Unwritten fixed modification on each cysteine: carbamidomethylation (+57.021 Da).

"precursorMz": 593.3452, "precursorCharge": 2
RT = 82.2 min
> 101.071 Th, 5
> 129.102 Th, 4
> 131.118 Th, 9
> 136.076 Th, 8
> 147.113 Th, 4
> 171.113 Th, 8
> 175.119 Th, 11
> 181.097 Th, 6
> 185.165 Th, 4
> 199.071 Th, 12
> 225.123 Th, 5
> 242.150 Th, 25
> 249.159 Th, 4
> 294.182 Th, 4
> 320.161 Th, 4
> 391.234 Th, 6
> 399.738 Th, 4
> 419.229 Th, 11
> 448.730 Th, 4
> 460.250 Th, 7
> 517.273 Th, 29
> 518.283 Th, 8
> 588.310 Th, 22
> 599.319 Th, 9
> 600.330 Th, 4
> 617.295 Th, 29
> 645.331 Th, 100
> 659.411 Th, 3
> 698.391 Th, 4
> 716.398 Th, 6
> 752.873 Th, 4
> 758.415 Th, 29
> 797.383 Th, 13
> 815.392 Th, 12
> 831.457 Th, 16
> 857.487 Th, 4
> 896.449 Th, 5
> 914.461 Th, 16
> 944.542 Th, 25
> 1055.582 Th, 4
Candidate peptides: {"IQIGDQAVTLK": 0.85}
Formula: C52H92N14O17
Calculated monoisotopic mass: 1184.6765 Da
Error: -0.5 ppm
Explained intensity: 19%
Bonds covered: 4 of 10
Neutral mass: 1184.676 Da
Peak identities: 147.113 is y1 | 659.411 is y6 | 831.457 is y8 | 944.542 is y9 | 242.150 is b2 | 129.102 is y1-H2O | 1055.582 is y10-NH3 | 225.123 is b2-NH3 | 101.071 is imm(Q)

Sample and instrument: Peptides were generated by digestion with trypsin. The peptide ions were fragmented by HCD; the mass spectrometer was Orbitrap Exploris 480.